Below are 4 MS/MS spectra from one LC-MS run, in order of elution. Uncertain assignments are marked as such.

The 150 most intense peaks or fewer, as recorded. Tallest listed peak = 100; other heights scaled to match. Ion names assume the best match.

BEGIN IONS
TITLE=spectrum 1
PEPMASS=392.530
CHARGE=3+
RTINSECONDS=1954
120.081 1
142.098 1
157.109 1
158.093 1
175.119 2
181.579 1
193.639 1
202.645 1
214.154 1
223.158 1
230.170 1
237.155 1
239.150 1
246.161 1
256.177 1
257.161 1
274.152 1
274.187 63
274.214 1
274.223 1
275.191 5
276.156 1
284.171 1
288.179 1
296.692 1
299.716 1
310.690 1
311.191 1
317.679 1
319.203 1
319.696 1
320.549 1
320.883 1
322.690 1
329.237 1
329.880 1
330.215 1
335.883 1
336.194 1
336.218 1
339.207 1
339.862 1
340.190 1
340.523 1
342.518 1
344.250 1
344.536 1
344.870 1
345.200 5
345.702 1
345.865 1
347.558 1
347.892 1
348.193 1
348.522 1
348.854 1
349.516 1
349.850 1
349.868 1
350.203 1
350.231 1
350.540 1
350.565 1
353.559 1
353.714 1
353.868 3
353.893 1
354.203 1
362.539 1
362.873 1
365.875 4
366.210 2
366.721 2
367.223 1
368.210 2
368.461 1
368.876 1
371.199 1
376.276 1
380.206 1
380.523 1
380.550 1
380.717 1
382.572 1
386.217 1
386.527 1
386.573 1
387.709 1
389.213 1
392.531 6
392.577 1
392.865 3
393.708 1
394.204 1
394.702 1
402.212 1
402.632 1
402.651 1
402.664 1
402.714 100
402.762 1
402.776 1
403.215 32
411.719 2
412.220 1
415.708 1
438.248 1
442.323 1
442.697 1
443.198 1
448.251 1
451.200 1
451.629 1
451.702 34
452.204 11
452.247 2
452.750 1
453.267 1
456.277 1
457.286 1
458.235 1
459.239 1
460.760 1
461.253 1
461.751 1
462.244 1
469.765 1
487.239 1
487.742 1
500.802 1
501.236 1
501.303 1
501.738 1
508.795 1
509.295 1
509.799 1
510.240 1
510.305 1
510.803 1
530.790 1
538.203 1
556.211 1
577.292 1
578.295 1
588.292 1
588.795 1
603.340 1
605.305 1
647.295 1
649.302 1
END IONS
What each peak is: 175.119 [y1 +R]; 274.187 [y2 +V]; 389.213 [y3 +D]; 556.211 [y4 +S[Phospho]]; 193.639 [b1^2 +[TMT6plex]-R]; 237.155 [b2^2 +S]; 310.690 [b3^2 +F]; 451.702 [b5^2 +S[Phospho]D]; 501.236 [b6^2 +V]; 157.109 [y1-18]; 158.093 [y1-17]; 256.177 [y2-18]; 257.161 [y2-17]; 371.199 [y3-18]; 458.235 [y4-98]; 538.203 [y4-18]; 605.305 [y5-98]; 456.277 [b2-17]; 603.340 [b3-17]; 345.200 [b4-98^2]; 402.714 [b5-98^2]; 442.697 [b5-18^2]; 452.247 [b6-98^2]; 386.527 [precursor-18^3]; 392.531 [precursor^3]; 588.292 [precursor^2]; 120.081 [immonium F]; 230.170 [cleaved tag]; 275.191 [y2 isotope]; 311.191 [b3^2 isotope]; 345.702 [b4-98^2 isotope]; 392.865 [precursor^3 isotope]; 403.215 [b5-98^2 isotope]; 443.198 [b5-18^2 isotope]; 452.204 [b5^2 isotope]; 452.750 [b6-98^2 isotope]; 459.239 [y4-98 isotope]; 501.738 [b6^2 isotope]; 588.795 [precursor^2 isotope]
First choice: [TMT6plex]-RSFS[Phospho]DVR (confidence 85%); [TMT6plex]-RS[Phospho]FSDVR (confidence 15%)
Mods: a TMT 6/10/11-plex tag on the N-terminus and phosphorylation on S4 | Chemical formula: C44[13C]4H80N14[15N]O17P | Species: Plasmodium falciparum | Observed mass: 1174.568 Da

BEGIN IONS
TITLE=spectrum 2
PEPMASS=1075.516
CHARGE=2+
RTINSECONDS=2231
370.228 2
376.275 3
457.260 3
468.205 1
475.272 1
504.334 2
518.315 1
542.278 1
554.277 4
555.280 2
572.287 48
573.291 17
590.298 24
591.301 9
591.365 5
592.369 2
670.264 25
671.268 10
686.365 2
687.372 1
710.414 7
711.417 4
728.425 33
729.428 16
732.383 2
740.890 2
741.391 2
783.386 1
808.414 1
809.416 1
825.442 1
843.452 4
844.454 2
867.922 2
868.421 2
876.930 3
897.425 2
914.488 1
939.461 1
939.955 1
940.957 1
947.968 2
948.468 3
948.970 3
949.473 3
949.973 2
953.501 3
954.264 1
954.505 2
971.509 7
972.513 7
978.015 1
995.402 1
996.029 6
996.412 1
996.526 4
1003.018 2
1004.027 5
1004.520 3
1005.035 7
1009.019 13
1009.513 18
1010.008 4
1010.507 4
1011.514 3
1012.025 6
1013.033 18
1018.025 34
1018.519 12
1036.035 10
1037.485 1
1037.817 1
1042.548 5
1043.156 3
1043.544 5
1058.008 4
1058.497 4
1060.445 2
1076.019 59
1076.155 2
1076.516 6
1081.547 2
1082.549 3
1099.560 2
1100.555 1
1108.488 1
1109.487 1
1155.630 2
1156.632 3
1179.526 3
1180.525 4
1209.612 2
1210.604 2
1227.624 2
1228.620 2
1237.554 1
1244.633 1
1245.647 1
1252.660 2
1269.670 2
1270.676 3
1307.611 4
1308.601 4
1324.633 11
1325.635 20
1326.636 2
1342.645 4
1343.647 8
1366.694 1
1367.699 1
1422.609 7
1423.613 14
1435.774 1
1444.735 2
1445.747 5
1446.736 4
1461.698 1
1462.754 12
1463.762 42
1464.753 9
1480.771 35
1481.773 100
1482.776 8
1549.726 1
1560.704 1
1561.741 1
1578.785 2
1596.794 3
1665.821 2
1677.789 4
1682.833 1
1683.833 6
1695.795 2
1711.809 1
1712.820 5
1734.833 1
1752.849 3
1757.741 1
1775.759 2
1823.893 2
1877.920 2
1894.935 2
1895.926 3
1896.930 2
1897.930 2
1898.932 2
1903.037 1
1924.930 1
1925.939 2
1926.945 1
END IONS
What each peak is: 376.275 [y1 +K[TMT6plex]]; 504.334 [y2 +Q]; 591.365 [y3 +S]; 728.425 [y4 +H]; 843.452 [y5 +D]; 914.488 [y6 +A]; 971.509 [y7 +G]; 1042.548 [y8 +A]; 1155.630 [y9 +L]; 1269.670 [y10 +N]; 1480.771 [y12 +PN]; 740.890 [y12^2]; 1682.833 [y14 +SD]; 468.205 [b2 +[TMT6plex]-AS[Phospho]]; 670.264 [b4 +SD]; 995.402 [b7 +PNN]; 1108.488 [b8 +L]; 1179.526 [b9 +A]; 1422.609 [b12 +GAD]; 710.414 [y4-18]; 825.442 [y5-18]; 953.501 [y7-18]; 1366.694 [y11-17]; 1462.754 [y12-18]; 370.228 [b2-98]; 457.260 [b3-98]; 572.287 [b4-98]; 783.386 [b6-98]; 897.425 [b7-98]; 1081.547 [b9-98]; 1209.612 [b11-98]; 1324.633 [b12-98]; 1461.698 [b13-98]; 1757.741 [b15-17]; 573.291 [b4-98 isotope]; 592.369 [y3 isotope]; 671.268 [b4 isotope]; 711.417 [y4-18 isotope]; 729.428 [y4 isotope]; 741.391 [y12^2 isotope]; 844.454 [y5 isotope]; 954.505 [y7-18 isotope]; 972.513 [y7 isotope]; 996.412 [b7 isotope]; 1043.544 [y8 isotope]; 1109.487 [b8 isotope]; 1156.632 [y9 isotope]; 1180.525 [b9 isotope]; 1367.699 [y11-17 isotope]
First choice: [TMT6plex]-AS[Phospho]SDPNNLAGADHSQK[TMT6plex] (confidence 98%)
Mods: a TMT 6/10/11-plex tag on the N-terminus, phosphorylation on S2 and a TMT 6/10/11-plex tag on K16 | Chemical formula: C80[13C]8H143N24[15N]2O34P | Species: Plasmodium falciparum | Observed mass: 2149.017 Da

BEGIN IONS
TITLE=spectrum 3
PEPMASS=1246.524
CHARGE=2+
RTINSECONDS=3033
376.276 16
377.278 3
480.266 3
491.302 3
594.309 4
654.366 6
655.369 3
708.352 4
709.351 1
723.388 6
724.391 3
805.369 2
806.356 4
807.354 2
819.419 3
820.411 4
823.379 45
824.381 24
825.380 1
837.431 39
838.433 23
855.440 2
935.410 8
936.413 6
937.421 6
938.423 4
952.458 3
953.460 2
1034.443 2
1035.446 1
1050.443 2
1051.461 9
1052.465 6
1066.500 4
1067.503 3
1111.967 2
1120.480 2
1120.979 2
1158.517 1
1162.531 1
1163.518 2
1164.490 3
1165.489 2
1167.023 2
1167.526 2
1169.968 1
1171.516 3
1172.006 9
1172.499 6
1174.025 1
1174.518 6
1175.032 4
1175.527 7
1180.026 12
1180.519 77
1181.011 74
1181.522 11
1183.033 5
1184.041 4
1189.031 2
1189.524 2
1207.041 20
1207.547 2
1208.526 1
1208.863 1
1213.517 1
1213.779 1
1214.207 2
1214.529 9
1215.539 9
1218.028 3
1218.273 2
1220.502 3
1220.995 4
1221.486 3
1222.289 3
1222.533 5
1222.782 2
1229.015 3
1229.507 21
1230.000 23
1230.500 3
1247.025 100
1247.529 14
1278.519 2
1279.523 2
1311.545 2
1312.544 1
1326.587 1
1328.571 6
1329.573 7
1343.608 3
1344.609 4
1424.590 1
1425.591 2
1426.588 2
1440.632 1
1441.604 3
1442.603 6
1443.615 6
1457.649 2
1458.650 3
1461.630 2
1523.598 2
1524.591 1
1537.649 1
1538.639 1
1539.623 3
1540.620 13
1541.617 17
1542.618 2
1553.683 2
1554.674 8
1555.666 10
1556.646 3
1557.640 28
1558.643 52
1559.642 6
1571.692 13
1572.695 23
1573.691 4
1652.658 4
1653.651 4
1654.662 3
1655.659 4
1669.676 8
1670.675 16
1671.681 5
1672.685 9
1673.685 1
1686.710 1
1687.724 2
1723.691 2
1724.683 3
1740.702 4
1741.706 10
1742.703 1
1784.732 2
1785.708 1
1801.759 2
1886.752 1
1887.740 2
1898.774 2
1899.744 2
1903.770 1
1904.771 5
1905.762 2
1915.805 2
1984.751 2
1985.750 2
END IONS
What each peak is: 376.276 [y1 +K[TMT6plex]]; 491.302 [y2 +D]; 654.366 [y3 +Y]; 935.410 [y5 +NS[Phospho]]; 1050.443 [y6 +D]; 1278.519 [y8 +NN]; 1669.676 [y11 +NNY]; 480.266 [b2 +[TMT6plex]-SY]; 594.309 [b3 +N]; 708.352 [b4 +N]; 823.379 [b5 +D]; 937.421 [b6 +N]; 1051.461 [b7 +N]; 1214.529 [b8 +Y]; 1328.571 [b9 +N]; 1442.603 [b10 +N]; 1557.640 [b11 +D]; 723.388 [y4-98]; 837.431 [y5-98]; 952.458 [y6-98]; 1066.500 [y7-98]; 1343.608 [y9-98]; 1457.649 [y10-98]; 1571.692 [y11-98]; 1652.658 [y11-17]; 1686.710 [y12-98]; 805.369 [b5-18]; 806.356 [b5-17]; 1034.443 [b7-17]; 1311.545 [b9-17]; 1425.591 [b10-17]; 1539.623 [b11-18]; 1540.620 [b11-17]; 1740.702 [b13-98]; 1903.770 [b14-98]; 377.278 [y1 isotope]; 655.369 [y3 isotope]; 709.351 [b4 isotope]; 724.391 [y4-98 isotope]; 807.354 [b5-17 isotope]; 824.381 [b5 isotope]; 825.380 [b5 2nd isotope]; 838.433 [y5-98 isotope]; 936.413 [y5 isotope]; 938.423 [b6 isotope]; 953.460 [y6-98 isotope]; 1035.446 [b7-17 isotope]; 1052.465 [b7 isotope]; 1067.503 [y7-98 isotope]; 1215.539 [b8 isotope]; 1279.523 [y8 isotope]; 1312.544 [b9-17 isotope]; 1329.573 [b9 isotope]; 1344.609 [y9-98 isotope]; 1426.588 [b10-17 isotope]; 1443.615 [b10 isotope]; 1458.650 [y10-98 isotope]; 1541.617 [b11-17 isotope]; 1542.618 [b11-17 2nd isotope]; 1558.643 [b11 isotope]; 1559.642 [b11 2nd isotope]; 1572.695 [y11-98 isotope]; 1573.691 [y11-98 2nd isotope]; 1653.651 [y11-17 isotope]; 1654.662 [y11-17 2nd isotope]; 1655.659 [y11-17 3rd isotope]; 1670.675 [y11 isotope]; 1671.681 [y11 2nd isotope]; 1672.685 [y11 3rd isotope]; 1687.724 [y12-98 isotope]
First choice: [TMT6plex]-SYNNDNNYNNDNS[Phospho]YDK[TMT6plex] (confidence 99%)
Mods: a TMT 6/10/11-plex tag on the N-terminus, phosphorylation on S13 and a TMT 6/10/11-plex tag on K16 | Chemical formula: C95[13C]8H149N26[15N]2O42P | Species: Plasmodium falciparum | Observed mass: 2491.033 Da

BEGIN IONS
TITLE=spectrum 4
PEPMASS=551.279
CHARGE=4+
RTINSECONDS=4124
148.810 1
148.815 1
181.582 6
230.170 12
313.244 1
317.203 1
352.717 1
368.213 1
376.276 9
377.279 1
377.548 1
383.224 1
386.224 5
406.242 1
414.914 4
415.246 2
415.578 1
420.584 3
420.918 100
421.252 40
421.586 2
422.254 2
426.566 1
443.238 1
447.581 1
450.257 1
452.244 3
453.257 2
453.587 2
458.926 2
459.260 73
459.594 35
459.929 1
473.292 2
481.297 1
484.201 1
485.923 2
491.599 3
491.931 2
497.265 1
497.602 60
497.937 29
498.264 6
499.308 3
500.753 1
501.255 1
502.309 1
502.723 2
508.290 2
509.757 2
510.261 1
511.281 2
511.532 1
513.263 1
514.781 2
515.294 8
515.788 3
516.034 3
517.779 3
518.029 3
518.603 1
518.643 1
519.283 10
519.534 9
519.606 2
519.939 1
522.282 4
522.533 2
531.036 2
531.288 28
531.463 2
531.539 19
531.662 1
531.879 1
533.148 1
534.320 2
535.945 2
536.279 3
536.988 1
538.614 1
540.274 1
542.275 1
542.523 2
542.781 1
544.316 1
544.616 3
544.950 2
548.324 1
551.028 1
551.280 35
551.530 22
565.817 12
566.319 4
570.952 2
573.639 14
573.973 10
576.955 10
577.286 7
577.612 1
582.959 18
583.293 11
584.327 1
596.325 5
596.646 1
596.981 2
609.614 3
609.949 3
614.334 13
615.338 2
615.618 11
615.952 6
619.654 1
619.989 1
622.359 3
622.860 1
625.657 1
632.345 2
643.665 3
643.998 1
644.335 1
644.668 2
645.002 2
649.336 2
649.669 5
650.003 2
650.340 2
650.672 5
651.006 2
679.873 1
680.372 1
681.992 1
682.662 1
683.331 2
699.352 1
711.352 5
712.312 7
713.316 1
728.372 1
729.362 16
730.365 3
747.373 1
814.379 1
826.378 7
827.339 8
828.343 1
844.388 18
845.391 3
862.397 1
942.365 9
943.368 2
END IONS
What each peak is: 376.276 [y1 +K[TMT6plex]]; 548.324 [y3 +GD]; 352.717 [y4^2 +R]; 383.224 [y7^3 +TWR]; 420.918 [y8^3 +L]; 459.260 [y9^3 +D]; 497.602 [y10^3 +D]; 535.945 [y11^3 +D]; 573.639 [y12^3 +I]; 484.201 [b2 +[TMT6plex]-S[Phospho]S]; 712.312 [b4 +ID]; 827.339 [b5 +D]; 942.365 [b6 +D]; 609.614 [b13^3]; 473.292 [y2-18]; 515.294 [y6-17^2]; 565.817 [y7-17^2]; 622.359 [y8-17^2]; 679.873 [y9-17^2]; 386.224 [b2-98]; 499.308 [b3-98]; 614.334 [b4-98]; 729.362 [b5-98]; 844.388 [b6-98]; 551.280 [precursor^4]; 230.170 [cleaved tag]; 377.279 [y1 isotope]; 421.252 [y8^3 isotope]; 421.586 [y8^3 2nd isotope]; 459.594 [y9^3 isotope]; 459.929 [y9^3 2nd isotope]; 497.937 [y10^3 isotope]; 536.279 [y11^3 isotope]; 551.530 [precursor^4 isotope]; 566.319 [y7-17^2 isotope]; 573.973 [y12^3 isotope]; 609.949 [b13^3 isotope]; 615.338 [b4-98 isotope]; 622.860 [y8-17^2 isotope]; 680.372 [y9-17^2 isotope]; 713.316 [b4 isotope]; 730.365 [b5-98 isotope]; 828.343 [b5 isotope]; 845.391 [b6-98 isotope]; 943.368 [b6 isotope]
First choice: [TMT6plex]-S[Phospho]SIDDDLTWRRGDK[TMT6plex] (confidence 65%); [TMT6plex]-SS[Phospho]IDDDLTWRRGDK[TMT6plex] (confidence 35%)
Species: Plasmodium falciparum | Observed mass: 2201.087 Da

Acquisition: Sample source (organism): Plasmodium falciparum 3D7. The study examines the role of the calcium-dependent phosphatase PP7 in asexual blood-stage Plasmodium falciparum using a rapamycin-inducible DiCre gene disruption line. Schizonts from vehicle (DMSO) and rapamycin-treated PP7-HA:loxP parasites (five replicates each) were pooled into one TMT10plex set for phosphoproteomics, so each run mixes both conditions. Digest: trypsin. Spectra from Orbitrap Eclipse, fragmentation method CID.